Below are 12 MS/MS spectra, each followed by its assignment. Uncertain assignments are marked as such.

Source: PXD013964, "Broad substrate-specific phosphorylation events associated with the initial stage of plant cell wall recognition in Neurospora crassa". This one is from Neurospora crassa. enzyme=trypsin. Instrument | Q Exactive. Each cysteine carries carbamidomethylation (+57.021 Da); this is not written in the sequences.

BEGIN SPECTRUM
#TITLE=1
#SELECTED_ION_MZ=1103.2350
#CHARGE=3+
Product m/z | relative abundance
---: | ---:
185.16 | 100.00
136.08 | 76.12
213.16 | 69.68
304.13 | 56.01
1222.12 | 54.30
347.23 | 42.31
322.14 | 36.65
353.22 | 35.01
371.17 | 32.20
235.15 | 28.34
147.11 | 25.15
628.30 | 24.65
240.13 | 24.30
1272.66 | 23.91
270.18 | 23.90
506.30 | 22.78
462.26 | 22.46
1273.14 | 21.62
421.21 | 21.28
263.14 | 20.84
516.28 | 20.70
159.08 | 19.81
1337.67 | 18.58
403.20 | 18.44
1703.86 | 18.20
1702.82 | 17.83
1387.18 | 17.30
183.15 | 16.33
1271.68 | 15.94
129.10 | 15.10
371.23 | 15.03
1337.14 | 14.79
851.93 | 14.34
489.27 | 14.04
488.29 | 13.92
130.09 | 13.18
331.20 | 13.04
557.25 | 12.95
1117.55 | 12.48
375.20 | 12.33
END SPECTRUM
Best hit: LVGTYVETPLCWAISTGADRPEIQSVDSLK isolated at M+2
ID confidence: favoured
Next best: LVGTYVETPLCWAISTGADRPEIQ[Deamidated]SVDSLK isolated at M+1 (outside chance)
Annotation, assuming the first:
ion	m/z
y_1+	147.11
y_3+	347.23
y_4+	462.26
y_11+	1271.68
y_16++	851.93
y_22++	1222.12
y_23++	1272.66
y_24++	1337.14
b_2+	213.16
b_3+	270.18
b_4+	371.23
y_1-H2O+	129.10
y_1-NH3+	130.09
b_4-H2O+	353.22
b_5-H2O+	516.28
a_2+	185.16
int(GT)	159.08
int(YV-CO)	235.15
int(YV)	263.14
int(GTY-H2O)	304.13
int(GTY)	322.14
int(PLC)	371.17
int(VGTY)	421.21
int(PLCW)	557.25
int(PLCWA)	628.30
imm Y	136.08

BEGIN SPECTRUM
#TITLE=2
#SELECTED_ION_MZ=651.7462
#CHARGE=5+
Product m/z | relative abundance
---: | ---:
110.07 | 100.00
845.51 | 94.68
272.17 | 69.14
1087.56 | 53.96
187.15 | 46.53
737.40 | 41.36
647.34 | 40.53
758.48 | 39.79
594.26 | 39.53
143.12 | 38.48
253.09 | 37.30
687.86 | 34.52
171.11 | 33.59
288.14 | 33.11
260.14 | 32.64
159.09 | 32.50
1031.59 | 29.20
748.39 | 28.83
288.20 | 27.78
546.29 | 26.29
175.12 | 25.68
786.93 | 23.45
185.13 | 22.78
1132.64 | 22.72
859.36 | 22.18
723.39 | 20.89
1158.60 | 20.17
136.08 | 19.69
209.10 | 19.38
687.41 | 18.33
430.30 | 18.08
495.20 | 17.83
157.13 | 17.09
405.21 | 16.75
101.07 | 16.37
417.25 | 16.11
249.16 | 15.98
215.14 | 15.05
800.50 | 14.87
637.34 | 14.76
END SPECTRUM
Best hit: HDNGAVVPLRVDTVVVSAQHAPEITTEELR isolated at M+2
ID confidence: probable
Annotation:
ion	m/z
y_1+	175.12
y_2+	288.20
y_3+	417.25
y_4+	546.29
y_5+	647.34
y_6+	748.39
y_9+	1087.56
y_10+	1158.60
b_2+	253.09
b_5+	495.20
b_6+	594.26
b_12++	637.34
b_13++	687.86
b_14++	737.40
b_15++	786.93
int(AV-CO)	143.12
int(AV)	171.11
int(IT-CO)	187.15
int(HA)	209.10
int(IT)	215.14
imm Q	101.07
imm H	110.07

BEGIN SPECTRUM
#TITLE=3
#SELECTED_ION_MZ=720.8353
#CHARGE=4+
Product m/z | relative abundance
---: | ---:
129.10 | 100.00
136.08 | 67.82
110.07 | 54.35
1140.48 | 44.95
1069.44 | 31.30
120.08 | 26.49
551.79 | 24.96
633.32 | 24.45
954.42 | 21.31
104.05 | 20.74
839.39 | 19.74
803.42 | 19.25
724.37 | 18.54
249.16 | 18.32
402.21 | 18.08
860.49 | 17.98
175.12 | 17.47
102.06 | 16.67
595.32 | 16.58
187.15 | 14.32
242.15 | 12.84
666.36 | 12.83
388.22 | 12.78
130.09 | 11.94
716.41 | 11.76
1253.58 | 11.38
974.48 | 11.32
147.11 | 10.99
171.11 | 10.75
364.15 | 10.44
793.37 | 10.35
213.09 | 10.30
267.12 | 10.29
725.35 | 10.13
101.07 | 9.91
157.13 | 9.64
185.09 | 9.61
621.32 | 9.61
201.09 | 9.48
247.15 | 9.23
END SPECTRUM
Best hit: KYIFGGHVAEYMETLADDDEERYK isolated at M+1
ID confidence: secure
Annotation:
ion	m/z
y_1+	147.11
y_4+	595.32
y_5+	724.37
y_6+	839.39
y_7+	954.42
y_8+	1069.44
y_9+	1140.48
y_10+	1253.58
b_6+	666.36
b_7+	803.42
b_7++	402.21
b_10++	551.79
b_11++	633.32
y_1-H2O+	129.10
y_1-NH3+	130.09
int(VA)	171.11
int(AE)	201.09
int(AEY)	364.15
imm E	102.06
imm M	104.05
imm H	110.07
imm F	120.08
imm Y	136.08

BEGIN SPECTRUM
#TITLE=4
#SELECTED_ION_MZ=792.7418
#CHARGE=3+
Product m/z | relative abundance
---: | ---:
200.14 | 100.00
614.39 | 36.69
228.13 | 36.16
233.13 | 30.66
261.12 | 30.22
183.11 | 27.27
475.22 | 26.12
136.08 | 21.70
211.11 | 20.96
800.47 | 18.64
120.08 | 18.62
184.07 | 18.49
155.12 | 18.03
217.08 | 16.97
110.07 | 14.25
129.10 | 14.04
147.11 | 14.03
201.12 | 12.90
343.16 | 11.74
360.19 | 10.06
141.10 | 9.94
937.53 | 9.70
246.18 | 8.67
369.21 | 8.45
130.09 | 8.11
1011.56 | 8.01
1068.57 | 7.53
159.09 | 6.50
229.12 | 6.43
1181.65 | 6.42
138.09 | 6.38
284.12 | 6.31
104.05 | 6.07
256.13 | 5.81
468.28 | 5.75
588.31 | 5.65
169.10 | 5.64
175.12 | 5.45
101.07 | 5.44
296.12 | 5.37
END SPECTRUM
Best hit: NLDTPYVDLYLMHWPASLVK isolated at M+1
ID confidence: probable
Annotation:
ion	m/z
y_1+	147.11
y_2+	246.18
y_6+	614.39
y_7+	800.47
y_8+	937.53
y_9+	1068.57
y_10+	1181.65
b_2+	228.13
b_3+	343.16
y_1-H2O+	129.10
y_1-NH3+	130.09
b_2-NH3+	211.11
a_2+	200.14
int(PA-CO)	141.10
int(PA)	169.10
int(SL-H2O)	183.11
int(SL)	201.12
int(DT)	217.08
int(LD)	229.12
int(PY-CO)	233.13
int(PAS)	256.13
int(PY)	261.12
int(PYV)	360.19
int(PASL)	369.21
int(PASLV)	468.28
int(PYVD)	475.22
imm M	104.05
imm H	110.07
imm Y	136.08
imm W	159.09

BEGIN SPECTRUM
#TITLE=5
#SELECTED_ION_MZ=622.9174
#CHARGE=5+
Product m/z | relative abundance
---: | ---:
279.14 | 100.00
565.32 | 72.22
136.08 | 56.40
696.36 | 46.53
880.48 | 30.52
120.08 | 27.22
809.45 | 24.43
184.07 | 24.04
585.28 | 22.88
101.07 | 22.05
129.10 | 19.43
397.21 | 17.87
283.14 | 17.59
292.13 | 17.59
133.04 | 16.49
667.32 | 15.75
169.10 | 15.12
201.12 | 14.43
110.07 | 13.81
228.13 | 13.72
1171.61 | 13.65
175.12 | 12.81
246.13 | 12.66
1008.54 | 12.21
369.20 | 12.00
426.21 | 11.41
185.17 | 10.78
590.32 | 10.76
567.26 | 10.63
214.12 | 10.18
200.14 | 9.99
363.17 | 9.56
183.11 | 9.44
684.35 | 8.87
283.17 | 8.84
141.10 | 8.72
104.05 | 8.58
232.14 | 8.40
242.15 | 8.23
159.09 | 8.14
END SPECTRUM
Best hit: QWGVNVQCLSGSPANLQVYQAIMPVHGR isolated at M+1
ID confidence: probable
Annotation:
ion	m/z
y_1+	175.12
y_2+	232.14
y_3+	369.20
y_5+	565.32
y_6+	696.36
y_7+	809.45
y_8+	880.48
y_9+	1008.54
y_10+	1171.61
b_5+	585.28
b_6+	684.35
b_6-NH3+	667.32
a_1+	101.07
int(PA-CO)	141.10
int(PA)	169.10
int(LS-H2O)	183.11
int(VQ-CO)	200.14
int(LS)	201.12
int(VN)	214.12
int(VQ)	228.13
int(LQ)	242.15
int(YQ)	292.13
int(YQA)	363.17
imm M	104.05
imm H	110.07
imm C(cam)	133.04
imm Y	136.08
imm W	159.09

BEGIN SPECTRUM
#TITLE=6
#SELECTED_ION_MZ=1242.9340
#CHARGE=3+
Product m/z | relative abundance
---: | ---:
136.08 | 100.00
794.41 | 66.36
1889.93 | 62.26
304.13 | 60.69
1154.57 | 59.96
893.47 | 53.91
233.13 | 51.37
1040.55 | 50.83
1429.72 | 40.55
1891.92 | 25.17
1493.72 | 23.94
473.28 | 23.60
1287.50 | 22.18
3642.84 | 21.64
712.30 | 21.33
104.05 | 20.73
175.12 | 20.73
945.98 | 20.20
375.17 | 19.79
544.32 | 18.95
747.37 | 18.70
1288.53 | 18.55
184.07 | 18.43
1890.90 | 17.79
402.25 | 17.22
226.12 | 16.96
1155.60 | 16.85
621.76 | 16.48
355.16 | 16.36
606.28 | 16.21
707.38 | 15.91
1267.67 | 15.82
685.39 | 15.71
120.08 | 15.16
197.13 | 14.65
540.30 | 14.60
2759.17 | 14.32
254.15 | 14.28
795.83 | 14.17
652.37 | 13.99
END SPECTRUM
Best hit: EHGM[Oxidation]GAIMNGMAAYGTLIPYGGTFLNFVSYAAGAVR isolated at M+3
ID confidence: uncertain
Next best: EHGM[Oxidation]GAIMN[Deamidated]GMAAYGTLIPYGGTFLNFVSYAAGAVR isolated at M+2 (outside chance)
Annotation, assuming the first:
ion	m/z
y_1+	175.12
y_4+	402.25
y_5+	473.28
y_6+	544.32
y_7+	707.38
y_8+	794.41
y_9+	893.47
y_10+	1040.55
y_11+	1154.57
y_12+	1267.67
y_18+	1889.93
b_7+	712.30
b_16-H2O++	795.83
int(PYGG)	375.17
imm M	104.05
imm F	120.08
imm Y	136.08

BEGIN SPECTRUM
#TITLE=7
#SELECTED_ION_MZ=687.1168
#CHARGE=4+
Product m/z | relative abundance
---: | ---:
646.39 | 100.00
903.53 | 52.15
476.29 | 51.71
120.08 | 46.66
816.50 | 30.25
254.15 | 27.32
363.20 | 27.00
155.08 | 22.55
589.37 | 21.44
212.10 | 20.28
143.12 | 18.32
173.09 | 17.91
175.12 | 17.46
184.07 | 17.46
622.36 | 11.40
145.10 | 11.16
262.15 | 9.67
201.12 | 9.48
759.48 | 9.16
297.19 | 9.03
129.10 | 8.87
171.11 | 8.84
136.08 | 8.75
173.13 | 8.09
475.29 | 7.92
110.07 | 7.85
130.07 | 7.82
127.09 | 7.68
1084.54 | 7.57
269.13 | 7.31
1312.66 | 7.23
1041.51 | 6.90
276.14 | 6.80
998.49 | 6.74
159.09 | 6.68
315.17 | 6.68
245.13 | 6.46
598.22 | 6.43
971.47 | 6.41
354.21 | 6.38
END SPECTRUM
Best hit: ATVFQDATHILDFGPGGISGLGILTSR isolated at M+2
ID confidence: secure
Annotation:
ion	m/z
y_1+	175.12
y_2+	262.15
y_3+	363.20
y_4+	476.29
y_5+	589.37
y_6+	646.39
y_7+	759.48
y_8+	816.50
y_9+	903.53
b_2+	173.09
b_9+	971.47
b_10+	1084.54
b_12+	1312.66
y_2-NH3+	245.13
b_2-H2O+	155.08
b_3-H2O+	254.15
a_2+	145.10
int(GI-CO)	143.12
int(GI)	171.11
int(TV-CO)	173.13
int(TV)	201.12
int(GPG)	212.10
int(GPGG)	269.13
int(FQ)	276.14
int(GGIS)	315.17
imm H	110.07
imm F	120.08

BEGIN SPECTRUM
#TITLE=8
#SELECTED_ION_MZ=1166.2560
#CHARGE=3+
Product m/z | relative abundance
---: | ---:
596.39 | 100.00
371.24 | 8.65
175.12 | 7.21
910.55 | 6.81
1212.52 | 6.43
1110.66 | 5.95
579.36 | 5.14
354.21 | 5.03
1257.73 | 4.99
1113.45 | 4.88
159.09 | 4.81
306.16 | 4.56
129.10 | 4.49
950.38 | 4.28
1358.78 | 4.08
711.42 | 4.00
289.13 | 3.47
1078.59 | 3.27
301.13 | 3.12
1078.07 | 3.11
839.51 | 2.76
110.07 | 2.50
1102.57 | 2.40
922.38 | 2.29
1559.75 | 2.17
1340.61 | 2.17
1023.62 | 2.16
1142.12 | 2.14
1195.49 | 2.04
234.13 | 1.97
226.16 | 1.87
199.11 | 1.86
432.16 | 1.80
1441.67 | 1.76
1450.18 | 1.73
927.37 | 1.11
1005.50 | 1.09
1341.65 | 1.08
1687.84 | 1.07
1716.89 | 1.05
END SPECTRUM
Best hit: WFDSNYHYVKPTLQDNQTFSLAKDPKPVR isolated at M+2
ID confidence: secure
Annotation:
ion	m/z
y_1+	175.12
y_3+	371.24
y_5+	596.39
y_6+	711.42
y_7+	839.51
y_8+	910.55
y_9+	1023.62
y_10+	1110.66
y_11+	1257.73
y_12+	1358.78
y_19++	1078.07
y_20++	1142.12
b_7+	950.38
b_8+	1113.45
b_9+	1212.52
b_10+	1340.61
b_24++	1450.18
y_3-NH3+	354.21
y_5-NH3+	579.36
b_9-NH3+	1195.49
b_24-NH3++	1441.67
a_2+	306.16
a_7+	922.38
int(PT)	199.11
int(KP)	226.16
int(YH)	301.13
imm H	110.07
imm W	159.09

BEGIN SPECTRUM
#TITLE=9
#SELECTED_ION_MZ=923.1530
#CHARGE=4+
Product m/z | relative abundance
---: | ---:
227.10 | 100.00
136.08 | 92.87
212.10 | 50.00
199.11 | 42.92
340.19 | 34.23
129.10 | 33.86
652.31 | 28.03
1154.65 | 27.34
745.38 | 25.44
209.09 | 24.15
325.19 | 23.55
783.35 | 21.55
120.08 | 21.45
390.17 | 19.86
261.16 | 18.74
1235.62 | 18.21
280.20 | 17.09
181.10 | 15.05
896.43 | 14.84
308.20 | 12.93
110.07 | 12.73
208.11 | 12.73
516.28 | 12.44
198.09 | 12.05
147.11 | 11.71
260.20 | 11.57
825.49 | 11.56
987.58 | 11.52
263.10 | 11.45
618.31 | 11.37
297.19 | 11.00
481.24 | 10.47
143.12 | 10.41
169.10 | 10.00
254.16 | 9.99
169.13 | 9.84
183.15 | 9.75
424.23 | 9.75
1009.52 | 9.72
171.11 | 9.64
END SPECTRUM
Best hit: LDM[Oxidation]KDEDRTNTFCGT[Phospho]PEYLAPELLMGNGYNK isolated at M+1
ID confidence: uncertain
Next best: LDM[Oxidation]KDEDRTNT[Phospho]FCGTPEYLAPELLMGNGYNK isolated at M+1 (outside chance); LDM[Oxidation]KDEDRT[Phospho]NTFCGTPEYLAPELLMGNGYNK isolated at M+1 (outside chance); LDM[Oxidation]KDEDRT[Phospho]N[Deamidated]TFCGTPEYLAPELLMGNGYNK (outside chance)
Annotation, assuming the first:
ion	m/z
y_1+	147.11
y_2+	261.16
y_4+	481.24
y_6+	652.31
y_7+	783.35
y_8+	896.43
y_9+	1009.52
y_11+	1235.62
y_11++	618.31
y_1-H2O+	129.10
int(PEL)	340.19
int(PEY)	390.17
imm F	120.08
imm Y	136.08

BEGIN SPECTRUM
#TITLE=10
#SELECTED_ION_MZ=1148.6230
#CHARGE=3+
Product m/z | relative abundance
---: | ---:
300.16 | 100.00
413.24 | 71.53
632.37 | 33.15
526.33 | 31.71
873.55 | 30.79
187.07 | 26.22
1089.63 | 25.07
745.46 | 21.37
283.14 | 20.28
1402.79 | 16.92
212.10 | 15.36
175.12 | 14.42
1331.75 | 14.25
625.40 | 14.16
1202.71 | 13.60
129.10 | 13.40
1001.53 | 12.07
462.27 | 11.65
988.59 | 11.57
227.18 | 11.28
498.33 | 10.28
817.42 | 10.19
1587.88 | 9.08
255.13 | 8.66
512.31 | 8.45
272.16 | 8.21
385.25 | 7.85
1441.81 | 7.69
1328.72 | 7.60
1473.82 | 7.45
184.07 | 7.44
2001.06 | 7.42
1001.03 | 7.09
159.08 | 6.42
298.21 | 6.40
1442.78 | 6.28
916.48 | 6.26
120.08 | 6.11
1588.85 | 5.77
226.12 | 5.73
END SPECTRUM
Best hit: DALLLVFANKQDLPNAMNAAEITDKLGLSSLR isolated at M+2
ID confidence: secure
Annotation:
ion	m/z
y_1+	175.12
y_4+	462.27
y_6+	632.37
y_7+	745.46
y_8+	873.55
y_9+	988.59
y_10+	1089.63
y_11+	1202.71
y_12+	1331.75
y_13+	1402.79
y_15+	1587.88
y_19+	2001.06
y_19++	1001.03
b_2+	187.07
b_3+	300.16
b_4+	413.24
b_5+	526.33
b_6+	625.40
b_12+	1328.72
b_13+	1441.81
a_2+	159.08
a_3+	272.16
a_4+	385.25
a_5+	498.33
int(PN)	212.10
int(LL)	227.18
int(PNA)	283.14
int(ALL)	298.21
imm F	120.08
y_19++ isotope	1001.53

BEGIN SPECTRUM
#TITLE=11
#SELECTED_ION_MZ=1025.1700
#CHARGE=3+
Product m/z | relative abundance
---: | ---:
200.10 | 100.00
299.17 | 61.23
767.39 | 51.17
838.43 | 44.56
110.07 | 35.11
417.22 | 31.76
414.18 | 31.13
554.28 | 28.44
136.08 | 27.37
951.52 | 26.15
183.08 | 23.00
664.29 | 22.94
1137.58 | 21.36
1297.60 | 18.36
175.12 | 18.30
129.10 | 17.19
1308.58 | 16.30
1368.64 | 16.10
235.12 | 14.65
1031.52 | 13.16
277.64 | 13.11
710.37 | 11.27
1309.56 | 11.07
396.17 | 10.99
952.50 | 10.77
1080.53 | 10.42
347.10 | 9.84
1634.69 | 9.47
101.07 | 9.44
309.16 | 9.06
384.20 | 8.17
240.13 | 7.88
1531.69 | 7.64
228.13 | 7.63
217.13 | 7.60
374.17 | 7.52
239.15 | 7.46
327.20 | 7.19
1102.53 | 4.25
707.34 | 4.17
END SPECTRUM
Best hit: AQVLNSEQKPFEGLYACGELAGGVHGANR isolated at M+1
ID confidence: probable
Next best: AQVLN[Deamidated]SEQKPFEGLYACGELAGGVHGANR (outside chance)
Annotation, assuming the first:
ion	m/z
y_1+	175.12
y_4+	417.22
y_5+	554.28
y_5++	277.64
y_7+	710.37
y_8+	767.39
y_8++	384.20
y_9+	838.43
y_10+	951.52
y_12+	1137.58
y_13+	1297.60
y_14+	1368.64
y_15+	1531.69
b_2+	200.10
b_3+	299.17
b_2-NH3+	183.08
int(QV)	228.13
int(VLN)	327.20
int(CGE)	347.10
int(PFE)	374.17
imm Q	101.07
imm H	110.07
imm Y	136.08

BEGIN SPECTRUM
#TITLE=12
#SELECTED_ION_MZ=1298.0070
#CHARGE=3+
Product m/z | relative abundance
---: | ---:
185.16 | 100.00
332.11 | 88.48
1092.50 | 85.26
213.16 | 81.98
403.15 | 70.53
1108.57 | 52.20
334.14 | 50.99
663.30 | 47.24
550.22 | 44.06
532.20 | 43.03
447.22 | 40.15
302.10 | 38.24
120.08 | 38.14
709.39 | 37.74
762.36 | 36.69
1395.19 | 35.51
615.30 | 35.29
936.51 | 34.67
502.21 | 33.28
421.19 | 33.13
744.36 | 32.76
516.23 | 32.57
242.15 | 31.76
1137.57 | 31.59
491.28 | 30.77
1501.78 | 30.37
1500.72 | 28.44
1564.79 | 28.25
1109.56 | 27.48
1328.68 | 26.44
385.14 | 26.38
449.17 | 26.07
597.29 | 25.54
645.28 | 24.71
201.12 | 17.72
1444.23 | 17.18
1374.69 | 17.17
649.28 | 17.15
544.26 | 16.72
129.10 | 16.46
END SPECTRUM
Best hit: IVTDDAFLQVDQSALTGESLAVDKHKGDQVFASSAVK isolated at M+2
ID confidence: probable
Annotation:
ion	m/z
y_5+	491.28
y_7+	709.39
y_9+	936.51
y_11+	1108.57
y_22++	1137.57
y_28++	1444.23
y_30++	1564.79
b_2+	213.16
b_5+	544.26
b_6+	615.30
b_7+	762.36
y_1-H2O+	129.10
y_26-NH3++	1328.68
b_6-H2O+	597.29
b_7-H2O+	744.36
a_2+	185.16
int(VT)	201.12
int(LQ)	242.15
int(DDA)	302.10
int(TDD)	332.11
int(DAF)	334.14
int(TDDA)	403.15
int(DAFL)	447.22
int(DDAF)	449.17
imm F	120.08